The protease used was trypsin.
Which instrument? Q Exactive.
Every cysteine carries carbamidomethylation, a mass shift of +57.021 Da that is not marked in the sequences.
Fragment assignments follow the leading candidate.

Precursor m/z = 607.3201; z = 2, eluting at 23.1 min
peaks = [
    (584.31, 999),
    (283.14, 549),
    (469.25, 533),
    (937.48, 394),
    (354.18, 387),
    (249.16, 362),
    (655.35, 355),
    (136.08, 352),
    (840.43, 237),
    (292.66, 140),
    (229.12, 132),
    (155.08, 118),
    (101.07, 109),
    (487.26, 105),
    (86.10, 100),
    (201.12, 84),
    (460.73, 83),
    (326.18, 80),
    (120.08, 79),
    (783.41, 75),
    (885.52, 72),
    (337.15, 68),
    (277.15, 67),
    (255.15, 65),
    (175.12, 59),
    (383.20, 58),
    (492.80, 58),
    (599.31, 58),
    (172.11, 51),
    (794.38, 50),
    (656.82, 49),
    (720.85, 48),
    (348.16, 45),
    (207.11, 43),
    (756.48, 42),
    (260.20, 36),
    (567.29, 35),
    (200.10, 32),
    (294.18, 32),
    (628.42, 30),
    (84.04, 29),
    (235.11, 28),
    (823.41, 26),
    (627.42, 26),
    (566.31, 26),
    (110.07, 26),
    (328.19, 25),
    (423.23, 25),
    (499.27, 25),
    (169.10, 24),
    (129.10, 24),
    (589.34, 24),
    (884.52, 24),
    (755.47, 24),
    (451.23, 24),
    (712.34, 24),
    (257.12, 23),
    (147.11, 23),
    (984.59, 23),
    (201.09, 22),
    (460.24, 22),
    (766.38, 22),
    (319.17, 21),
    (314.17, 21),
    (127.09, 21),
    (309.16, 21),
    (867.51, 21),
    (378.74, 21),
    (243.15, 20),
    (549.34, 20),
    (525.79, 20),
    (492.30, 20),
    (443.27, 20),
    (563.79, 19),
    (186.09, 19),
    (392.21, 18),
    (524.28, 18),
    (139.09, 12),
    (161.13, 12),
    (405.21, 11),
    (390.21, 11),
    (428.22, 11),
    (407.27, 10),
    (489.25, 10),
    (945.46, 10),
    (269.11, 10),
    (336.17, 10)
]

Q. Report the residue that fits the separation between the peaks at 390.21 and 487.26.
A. The difference is 97.05, which corresponds to proline (P), residue mass 97.05.

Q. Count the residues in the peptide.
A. The peptide is 12 residues long.

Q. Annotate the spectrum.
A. imm Q-NH3 (84.04), imm L/I (86.10), imm Q (101.07), internal PG-CO (127.09), imm Y (136.08), internal PG (155.08), internal AP (169.10), internal QA-CO (172.11), y1 (175.12), internal GQ (186.09), internal QA (200.10), a2 (249.16), internal GQA (257.12), b2 (277.15), internal PGQ (283.14), y6(2+) (292.66), y3 (319.17), internal PGQA (354.18), y8-H2O(2+) (383.20), y4 (390.21), y8(2+) (392.21), internal PGQAP (451.23), y10-H2O(2+) (460.24), y10-NH3(2+) (460.73), y10(2+) (469.25), y5 (487.26), y11(2+) (525.79), y6-H2O (566.31), y6-NH3 (567.29), y6 (584.31), y7 (655.35), y8-NH3 (766.38), y8 (783.41), y9-NH3 (823.41), y9 (840.43), y10 (937.48)

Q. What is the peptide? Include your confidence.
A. YLPGQAPPAGSR
Certainty: very high, 99%